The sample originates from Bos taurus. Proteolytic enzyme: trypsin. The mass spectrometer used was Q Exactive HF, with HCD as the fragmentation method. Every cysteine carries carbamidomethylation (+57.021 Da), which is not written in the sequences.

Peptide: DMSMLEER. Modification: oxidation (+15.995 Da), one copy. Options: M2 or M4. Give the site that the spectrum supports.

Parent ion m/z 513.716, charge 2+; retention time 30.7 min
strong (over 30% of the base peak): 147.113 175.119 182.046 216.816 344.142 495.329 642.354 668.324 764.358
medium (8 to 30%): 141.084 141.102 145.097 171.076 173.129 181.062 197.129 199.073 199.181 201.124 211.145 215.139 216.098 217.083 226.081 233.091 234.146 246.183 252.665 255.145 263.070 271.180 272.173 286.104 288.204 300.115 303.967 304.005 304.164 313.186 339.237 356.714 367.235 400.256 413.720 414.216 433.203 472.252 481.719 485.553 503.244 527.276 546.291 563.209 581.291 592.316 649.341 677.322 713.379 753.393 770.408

A fit to b2 at 263.070, y5 at 677.322 and y6 at 764.358 is obtained with M2 and not with M4. The modification is placed on M2, which gives DM(ox)SMLEER.

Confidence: very high
Assignments: [(175.119, "y1"), (199.073, "b2-CH4SO"), (263.070, "b2"), (286.104, "b3-CH4SO"), (304.164, "y2"), (433.203, "y3"), (481.719, "parent-CH4SO²⁺"), (546.291, "y4"), (677.322, "y5"), (764.358, "y6")]